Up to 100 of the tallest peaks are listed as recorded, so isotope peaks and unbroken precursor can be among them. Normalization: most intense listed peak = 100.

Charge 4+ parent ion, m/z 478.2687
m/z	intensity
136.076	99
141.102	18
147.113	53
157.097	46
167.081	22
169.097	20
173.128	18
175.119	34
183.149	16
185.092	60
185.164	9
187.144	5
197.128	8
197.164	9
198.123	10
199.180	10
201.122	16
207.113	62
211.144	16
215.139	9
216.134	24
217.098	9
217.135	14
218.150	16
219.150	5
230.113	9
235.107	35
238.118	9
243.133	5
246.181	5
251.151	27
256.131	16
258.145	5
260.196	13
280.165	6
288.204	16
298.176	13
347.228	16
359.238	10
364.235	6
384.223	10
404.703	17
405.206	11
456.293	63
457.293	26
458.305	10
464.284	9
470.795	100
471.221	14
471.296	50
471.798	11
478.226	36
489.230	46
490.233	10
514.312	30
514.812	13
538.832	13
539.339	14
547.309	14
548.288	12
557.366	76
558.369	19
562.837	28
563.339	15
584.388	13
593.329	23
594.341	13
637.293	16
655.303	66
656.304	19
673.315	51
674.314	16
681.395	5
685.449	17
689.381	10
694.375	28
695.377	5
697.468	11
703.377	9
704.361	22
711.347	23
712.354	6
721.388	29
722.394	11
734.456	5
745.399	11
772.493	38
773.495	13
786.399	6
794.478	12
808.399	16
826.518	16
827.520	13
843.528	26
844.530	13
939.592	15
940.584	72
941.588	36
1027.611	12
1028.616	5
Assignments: 147.113 -> y1; 260.196 -> y2; 347.228 -> y3; 557.366 -> y5; 772.493 -> y7; 843.528 -> y8; 940.584 -> y9; 470.795 -> y9^2; 1027.611 -> y10; 514.312 -> y10^2; 562.837 -> y11^2; 216.134 -> b2; 489.230 -> b5; 673.315 -> b7; 786.399 -> b8; 198.123 -> b2-18; 256.131 -> b3-17; 471.221 -> b5-18; 655.303 -> b7-18; 280.165 -> internal-PSL-18; 298.176 -> internal-PSL; 384.223 -> internal-PASK; 471.296 -> y9^2 iso1; 471.798 -> y9^2 iso2; 490.233 -> b5 iso1; 514.812 -> y10^2 iso1; 558.369 -> y5 iso1; 563.339 -> y11^2 iso1; 656.304 -> b7-18 iso1; 674.314 -> b7 iso1; 773.495 -> y7 iso1; 844.530 -> y8 iso1; 941.588 -> y9 iso1; 1028.616 -> y10 iso1
Rank 1: SKGSEPSLPSPASKPISLK [0.99]
Calculated mass: 1909.0520 Da | Precursor error: -3.3 ppm | Matched intensity: 44% | Bonds covered: 12 of 18 | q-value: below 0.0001 | From protein: [F-actin]-monooxygenase MICAL3 (Mical3, Q8CJ19) | Organism: Mus musculus | Measured neutral mass: 1909.046 Da | Order taken from the database: S1-K2, G3-E5, P6-S7, S13-K14, P15-I16

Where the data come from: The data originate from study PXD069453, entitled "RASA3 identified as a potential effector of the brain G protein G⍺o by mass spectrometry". The origin of the sample is Mus musculus. The sample: material: whole brain lysate immunoprecipitate; treatment: anti-Gαo IP, GTPγS; dose: 100 µM nucleotide; extract: gel plug in-gel tryptic digest. Enzyme: trypsin. Note that the instrument was Q Exactive Plus.